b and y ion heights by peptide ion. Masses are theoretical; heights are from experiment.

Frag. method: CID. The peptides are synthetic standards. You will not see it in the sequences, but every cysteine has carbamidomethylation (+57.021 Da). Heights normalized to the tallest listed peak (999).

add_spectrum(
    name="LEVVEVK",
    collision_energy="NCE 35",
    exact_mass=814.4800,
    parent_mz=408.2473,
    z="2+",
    Mz=[147.113, 243.134, 246.181, 342.202, 375.224, 441.271, 474.292, 570.313, 573.361, 702.403],
    rel=[20, 509, 120, 80, 30, 20, 150, 70, 999, 80],
    assignment=["y1", "b2", "y2", "b3", "y3", "b4", "y4", "b5", "y5", "y6"]
)

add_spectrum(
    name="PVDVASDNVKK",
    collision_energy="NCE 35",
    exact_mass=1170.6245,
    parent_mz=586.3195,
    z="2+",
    Mz=[197.128, 312.155, 374.276, 381.211, 411.224, 430.745, 482.261, 488.319, 513.267, 537.793, 569.293, 603.346, 684.320, 690.378, 761.415, 860.484, 975.511, 1025.526, 1074.579],
    rel=[140, 539, 10, 10, 330, 20, 280, 260, 50, 80, 210, 160, 150, 749, 999, 250, 889, 180, 60],
    assignment=["b2", "b3", "y3", "y7^2", "b4", "y8^2", "b5", "y4", "b10^2", "y10^2", "b6", "y5", "b7", "y6", "y7", "y8", "y9", "b10", "y10"]
)

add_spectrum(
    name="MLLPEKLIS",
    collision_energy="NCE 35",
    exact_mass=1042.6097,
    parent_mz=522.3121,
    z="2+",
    Mz=[219.134, 245.132, 343.708, 358.216, 400.250, 413.249, 456.792, 460.313, 469.791, 584.311, 686.408, 712.406, 799.492, 825.490, 912.576, 938.574],
    rel=[30, 430, 40, 500, 200, 80, 50, 20, 579, 30, 999, 20, 330, 260, 30, 180],
    assignment=["y2", "b2", "y6^2", "b3", "y7^2", "b7^2", "y8^2", "y4", "b8^2", "b5", "y6", "b6", "y7", "b7", "y8", "b8"]
)

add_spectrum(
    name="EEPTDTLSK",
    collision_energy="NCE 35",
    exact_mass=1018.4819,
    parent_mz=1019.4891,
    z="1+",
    Mz=[347.229, 448.277, 563.304, 572.220, 673.268, 761.404, 786.352, 873.384, 890.447],
    rel=[30, 200, 50, 10, 50, 999, 150, 100, 110],
    assignment=["y3", "y4", "y5", "b5", "b6", "y7", "b7", "b8", "y8"]
)

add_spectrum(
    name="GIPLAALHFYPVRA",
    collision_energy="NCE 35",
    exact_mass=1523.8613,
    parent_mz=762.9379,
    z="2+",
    Mz=[442.277, 445.238, 452.287, 523.324, 537.298, 572.817, 590.829, 605.341, 629.359, 636.408, 640.364, 677.885, 718.414, 734.427, 752.409, 773.467, 889.468, 920.535, 1002.552, 1073.589, 1083.599, 1144.626, 1257.710, 1279.720, 1354.763],
    rel=[120, 20, 20, 50, 10, 60, 10, 130, 20, 50, 40, 999, 100, 130, 80, 40, 230, 80, 100, 80, 100, 40, 20, 20, 20],
    assignment=["y4", "y7^2", "b5", "b6", "y9^2", "y10^2", "b11^2", "y5", "y11^2", "b7", "b12^2", "y12^2", "b13^2", "y13^2", "y6", "b8", "y7", "b9", "y8", "y9", "b10", "y10", "y11", "b12", "y12"]
)

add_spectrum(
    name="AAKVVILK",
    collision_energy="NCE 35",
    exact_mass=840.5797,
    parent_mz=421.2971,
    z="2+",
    Mz=[143.081, 147.113, 260.197, 271.176, 348.244, 350.260, 370.245, 373.281, 385.779, 469.313, 472.349, 571.418, 582.397, 695.481, 699.513, 770.550],
    rel=[40, 180, 160, 70, 10, 999, 260, 110, 460, 110, 420, 779, 270, 380, 330, 30],
    assignment=["b2", "y1", "y2", "b3", "b7^2", "y6^2", "b4", "y3", "y7^2", "b5", "y4", "y5", "b6", "b7", "y6", "y7"]
)

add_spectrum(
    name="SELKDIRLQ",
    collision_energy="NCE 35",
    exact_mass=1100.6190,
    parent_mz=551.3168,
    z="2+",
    Mz=[217.082, 260.160, 330.166, 386.737, 421.740, 443.279, 458.261, 507.801, 529.346, 573.288, 644.373, 772.468, 842.473, 885.552],
    rel=[220, 20, 60, 160, 20, 999, 20, 30, 230, 70, 470, 330, 100, 140],
    assignment=["b2", "y2", "b3", "y6^2", "b7^2", "y7^2", "b4", "y8^2", "y4", "b5", "y5", "y6", "b7", "y7"]
)

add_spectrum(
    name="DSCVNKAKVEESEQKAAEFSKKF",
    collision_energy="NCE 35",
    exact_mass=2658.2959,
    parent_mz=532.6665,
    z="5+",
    Mz=[166.086, 203.066, 255.158, 294.181, 328.692, 352.655, 363.097, 395.221, 422.276, 428.732, 449.878, 452.221, 462.165, 464.250, 467.245, 492.893, 501.755, 510.260, 553.274, 566.277, 578.277, 586.297, 592.327, 625.635, 628.995, 630.798, 652.674, 656.377, 668.649, 674.314, 695.372, 700.364, 704.303, 717.672, 733.387, 738.835, 764.886, 766.409, 775.340, 785.419, 789.381, 802.865, 829.407, 856.456, 866.912, 878.941, 902.431, 903.435, 927.493, 1002.504],
    rel=[20, 20, 10, 50, 260, 10, 40, 70, 30, 30, 20, 10, 30, 100, 350, 130, 60, 999, 30, 40, 40, 110, 70, 30, 779, 110, 80, 90, 80, 40, 30, 50, 20, 30, 20, 110, 100, 30, 40, 30, 30, 40, 50, 30, 20, 20, 10, 20, 20, 10],
    assignment=["y1", "b2", "y4^2", "y2", "y5^2", "b6^2", "b3", "y10^3", "y3", "y7^2", "b12^3", "b8^2", "b4", "y8^2", "y12^3", "b13^3", "b9^2", "y13^3", "y14^3", "b10^2", "b15^3", "y15^3", "y10^2", "b17^3", "y16^3", "b11^2", "y17^3", "y5", "b18^3", "b12^2", "y18^3", "y12^2", "b6", "b19^3", "y19^3", "b13^2", "y13^2", "y20^3", "b7", "y6", "b21^3", "b14^2", "y14^2", "y7", "b15^2", "y15^2", "b16^2", "b8", "y8", "b9"]
)

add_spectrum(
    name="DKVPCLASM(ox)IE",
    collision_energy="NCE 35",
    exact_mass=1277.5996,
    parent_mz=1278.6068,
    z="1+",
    Mz=[600.281, 679.333, 713.365, 784.402, 839.364, 871.434, 936.417, 1018.470, 1035.485, 1131.554, 1163.580],
    rel=[20, 30, 70, 170, 20, 100, 999, 150, 100, 470, 240],
    assignment=["b5", "y6", "b6", "b7", "y7", "b8", "y8", "b9", "y9", "b10", "y10"]
)

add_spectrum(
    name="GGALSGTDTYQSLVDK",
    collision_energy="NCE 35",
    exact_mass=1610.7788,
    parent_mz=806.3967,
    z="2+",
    Mz=[262.140, 299.171, 361.208, 386.203, 443.225, 474.292, 544.273, 561.324, 657.315, 659.299, 689.383, 713.857, 749.375, 760.347, 777.886, 852.446, 923.411, 953.494, 1051.469, 1068.521, 1138.501, 1169.568, 1226.590, 1251.585, 1313.622, 1350.654, 1426.706, 1465.681],
    rel=[120, 100, 240, 190, 50, 110, 60, 380, 90, 110, 260, 380, 70, 200, 40, 260, 170, 290, 210, 500, 70, 350, 999, 180, 929, 300, 20, 110],
    assignment=["y2", "b4", "y3", "b5", "b6", "y4", "b7", "y5", "y12^2", "b8", "y6", "y13^2", "y14^2", "b9", "y15^2", "y7", "b10", "y8", "b11", "y9", "b12", "y10", "y11", "b13", "y12", "b14", "y13", "b15"]
)

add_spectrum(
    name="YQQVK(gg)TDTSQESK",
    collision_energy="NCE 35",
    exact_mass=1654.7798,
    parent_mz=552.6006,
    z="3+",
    Mz=[182.097, 234.145, 289.643, 292.129, 340.167, 363.187, 381.201, 397.680, 420.188, 431.725, 448.204, 489.238, 491.246, 519.256, 539.762, 569.273, 578.278, 583.278, 618.807, 647.307, 679.326, 682.836, 711.828, 746.866, 755.344, 761.394, 794.353, 862.442, 895.400, 977.469, 1137.538],
    rel=[20, 280, 10, 779, 70, 80, 170, 10, 320, 120, 230, 490, 320, 999, 100, 689, 579, 30, 260, 120, 969, 559, 120, 110, 80, 250, 480, 50, 649, 30, 20],
    assignment=["y3^2", "y2", "y5^2", "b2", "y6^2", "y3", "b5^2", "y7^2", "b3", "b6^2", "y8^2", "b7^2", "y4", "b4", "b8^2", "y9^2", "y5", "b9^2", "y10^2", "b10^2", "y6", "y11^2", "b11^2", "y12^2", "b12^2", "b5", "y7", "b6", "y8", "b7", "y9"]
)

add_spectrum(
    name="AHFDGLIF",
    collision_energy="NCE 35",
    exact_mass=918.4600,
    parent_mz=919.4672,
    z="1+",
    Mz=[356.172, 471.199, 528.220, 641.304, 711.371, 754.388, 848.430],
    rel=[30, 50, 30, 519, 40, 999, 10],
    assignment=["b3", "b4", "b5", "b6", "y6", "b7", "y7"]
)

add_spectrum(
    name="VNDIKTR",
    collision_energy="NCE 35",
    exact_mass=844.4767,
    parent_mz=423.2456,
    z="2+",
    Mz=[175.119, 214.119, 259.176, 276.167, 316.690, 329.146, 336.190, 373.711, 404.262, 442.230, 517.346, 570.325, 632.373, 671.372, 746.416],
    rel=[100, 180, 80, 220, 200, 410, 10, 999, 450, 60, 450, 20, 679, 20, 110],
    assignment=["y1", "b2", "y4^2", "y2", "y5^2", "b3", "b6^2", "y6^2", "y3", "b4", "y4", "b5", "y5", "b6", "y6"]
)